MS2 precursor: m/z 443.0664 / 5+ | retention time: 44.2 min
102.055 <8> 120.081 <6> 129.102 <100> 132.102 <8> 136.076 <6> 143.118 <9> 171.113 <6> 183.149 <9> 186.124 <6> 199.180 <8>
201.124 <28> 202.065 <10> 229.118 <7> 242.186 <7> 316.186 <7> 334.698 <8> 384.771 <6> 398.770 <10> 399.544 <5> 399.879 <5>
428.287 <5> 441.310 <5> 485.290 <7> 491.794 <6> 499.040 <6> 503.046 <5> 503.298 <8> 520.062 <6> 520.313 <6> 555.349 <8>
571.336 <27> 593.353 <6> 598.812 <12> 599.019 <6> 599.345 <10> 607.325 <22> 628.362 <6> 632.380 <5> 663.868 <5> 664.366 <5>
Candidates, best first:
#1 KVGKADKEIEDLKIKVVDLA (0.90)
Modifications: none; Calculated monoisotopic mass: 2210.2886 Da; Bonds covered: 5 of 19; Protein: Troponin I (B9VJM2); Neutral mass: 2210.296 Da
Interpreted peaks: 599.345 -> b6; 485.290 -> b9(2+); 607.325 -> b11(2+); 663.868 -> b12(2+); 599.019 -> b16(3+); 598.812 -> b11-17(2+); 102.055 -> immonium E; 664.366 -> b12(2+)+i

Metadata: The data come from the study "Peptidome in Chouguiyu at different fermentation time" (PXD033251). Sample origin: Siniperca chuatsi. Experimental condition: material: fermented fish (Chouguiyu); treatment: spontaneous fermentation; time: 8 days fermentation; extract: peptide extract (0.01 M HCl, ethanol deproteinised). Enzyme field: none; sample not digested. Fragmentation: HCD; instrument: Q Exactive HF.